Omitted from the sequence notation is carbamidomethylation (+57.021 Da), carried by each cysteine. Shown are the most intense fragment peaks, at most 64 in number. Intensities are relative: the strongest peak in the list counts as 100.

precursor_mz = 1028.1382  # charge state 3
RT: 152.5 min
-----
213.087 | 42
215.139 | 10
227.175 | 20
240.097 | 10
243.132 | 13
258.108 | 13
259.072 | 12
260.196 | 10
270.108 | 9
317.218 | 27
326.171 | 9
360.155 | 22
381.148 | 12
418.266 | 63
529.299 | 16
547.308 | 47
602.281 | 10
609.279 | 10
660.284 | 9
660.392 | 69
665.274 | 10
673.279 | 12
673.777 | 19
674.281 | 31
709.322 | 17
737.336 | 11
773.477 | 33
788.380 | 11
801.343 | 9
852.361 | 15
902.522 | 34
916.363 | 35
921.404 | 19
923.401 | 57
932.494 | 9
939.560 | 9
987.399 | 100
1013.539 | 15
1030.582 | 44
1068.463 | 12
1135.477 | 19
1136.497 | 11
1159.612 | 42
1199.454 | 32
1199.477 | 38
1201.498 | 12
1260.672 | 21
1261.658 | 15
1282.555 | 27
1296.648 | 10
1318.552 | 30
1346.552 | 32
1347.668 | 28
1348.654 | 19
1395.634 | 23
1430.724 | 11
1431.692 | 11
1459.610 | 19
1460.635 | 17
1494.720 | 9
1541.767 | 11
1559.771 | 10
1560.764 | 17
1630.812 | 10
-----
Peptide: M[+15.9949]MSGIHQDAPDFIEM[+15.9949]STEQEILETGIK
How sure: 0.55
Other contenders: MM[+15.9949]SGIHQDAPDFIEM[+15.9949]STEQEILETGIK (0.45)
From protein: ATP synthase subunit beta (A0A3Q0KEM2)
Position in protein: 151-177
What each peak is (first sequence):
b9 987.399
y6 660.392
y4 418.266
b9-CH4SO 923.401
y5 547.308
y9 1030.582
int PD 213.087
y10 1159.612
b11 1199.477
b8 916.363
y8 902.522
y7 773.477
b12 1346.552
b12(2+) 13C 674.281
a12 1318.552
y3 317.218
b12-CH4SO 1282.555
b13-CH4SO 1395.634
int PDF 360.155
y11 1260.672
int IL 227.175
b12(2+) 673.777
b13 1459.610
b11-CH4SO 1135.477
y14-CH4SO 13C 1560.764
y5-H2O 529.299
y9-NH3 1013.539
b8-CH4SO 852.361
int EQ 258.108
int IE 243.132
int HQD 381.148
b6 673.279
b7-CH4SO 737.336
int IE-CO 215.139
b6-CH4SO 609.279
y2 260.196
b12-NH3(2+) 665.274
int PDFIE 602.281
int EQ-H2O 240.097
y14-CH4SO 1559.771
b7 801.343
y13 1494.720

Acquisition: Species: Schistosoma mansoni. Recorded for this sample: material: male head; time: adult, 45 days after mouse infection; sex: male. Digestion of the proteins employed trypsin.